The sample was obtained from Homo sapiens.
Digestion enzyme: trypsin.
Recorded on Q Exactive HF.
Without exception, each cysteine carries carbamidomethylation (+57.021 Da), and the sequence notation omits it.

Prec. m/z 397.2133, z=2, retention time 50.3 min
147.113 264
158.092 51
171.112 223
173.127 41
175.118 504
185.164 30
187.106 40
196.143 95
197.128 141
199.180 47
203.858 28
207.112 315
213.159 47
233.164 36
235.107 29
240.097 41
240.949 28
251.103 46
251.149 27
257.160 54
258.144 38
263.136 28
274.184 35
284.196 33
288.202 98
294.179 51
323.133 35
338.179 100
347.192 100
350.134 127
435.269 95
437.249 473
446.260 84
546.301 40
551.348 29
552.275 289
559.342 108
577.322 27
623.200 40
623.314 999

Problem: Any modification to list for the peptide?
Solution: Negative.

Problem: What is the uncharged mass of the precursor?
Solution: That works out to 792.412 Da: (m/z − 1.00728) × 2.

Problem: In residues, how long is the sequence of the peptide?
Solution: The peptide is 7 residues long.

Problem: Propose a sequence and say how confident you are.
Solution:
#1 AVADYVR, 0.99

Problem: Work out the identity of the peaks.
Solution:
175.12 → y1
274.18 → y2
437.25 → y3
552.28 → y4
623.31 → y5
171.11 → b2
158.09 → y1-NH3
257.16 → y2-NH3
263.14 → internal YV
350.13 → internal ADY

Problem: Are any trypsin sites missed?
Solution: There are none.

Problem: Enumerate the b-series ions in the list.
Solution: b2.

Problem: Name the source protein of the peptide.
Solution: Constitutive coactivator of PPAR-gamma-like protein 1 (FAM120A, Q9NZB2), residues 285 to 291.